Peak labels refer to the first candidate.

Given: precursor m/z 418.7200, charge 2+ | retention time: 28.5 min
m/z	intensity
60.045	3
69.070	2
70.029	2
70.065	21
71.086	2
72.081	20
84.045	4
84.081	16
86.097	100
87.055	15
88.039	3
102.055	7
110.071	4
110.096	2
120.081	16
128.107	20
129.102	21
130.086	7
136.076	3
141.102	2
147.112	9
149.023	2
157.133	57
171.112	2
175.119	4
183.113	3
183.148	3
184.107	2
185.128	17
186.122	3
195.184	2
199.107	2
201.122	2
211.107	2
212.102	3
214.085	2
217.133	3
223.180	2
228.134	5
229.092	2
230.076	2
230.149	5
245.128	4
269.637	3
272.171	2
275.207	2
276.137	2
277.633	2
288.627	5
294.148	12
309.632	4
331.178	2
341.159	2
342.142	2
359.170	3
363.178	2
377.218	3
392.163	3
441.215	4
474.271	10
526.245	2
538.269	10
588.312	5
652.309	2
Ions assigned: P immonium at 70.07 | K-17 immonium at 84.08 | L/I immonium at 86.10 | N immonium at 87.06 | F immonium at 120.08 | y1-18 at 129.10 | y1-17 at 130.09 | y1 at 147.11 | a2 at 157.13 | internal NP-28 at 184.11 | b2 at 185.13 | internal NP at 212.10 | internal PF-28 at 217.13 | internal LN at 228.13 | y2-64 at 230.15 | internal PF at 245.13 | y4(2+) at 269.64 | y2-18 at 276.14 | y2 at 294.15 | internal NPF at 359.17 | y3-64 at 377.22 | internal PFM(ox) at 392.16 | y3 at 441.22 | y4-64 at 474.27 | y4 at 538.27 | y5-64 at 588.31 | y5 at 652.31
Ranked matches:
  ALNPFM(ox)K: 99%
Elemental formula: C38H61N9O10S
Calculated monoisotopic mass: 835.4262 Da
Mass error: -0.9 ppm
Intensity explained: 73%
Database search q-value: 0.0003
Species: Saccharomyces cerevisiae
Precursor neutral mass: 835.425 Da

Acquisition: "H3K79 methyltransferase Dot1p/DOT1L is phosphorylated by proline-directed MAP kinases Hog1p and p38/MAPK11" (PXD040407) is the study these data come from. The sample derives from Saccharomyces cerevisiae. Experimental condition: material: purified Dot1p protein (gel band). Cleaved with trypsin. The mass spectrometer used for acquisition was Q Exactive HF.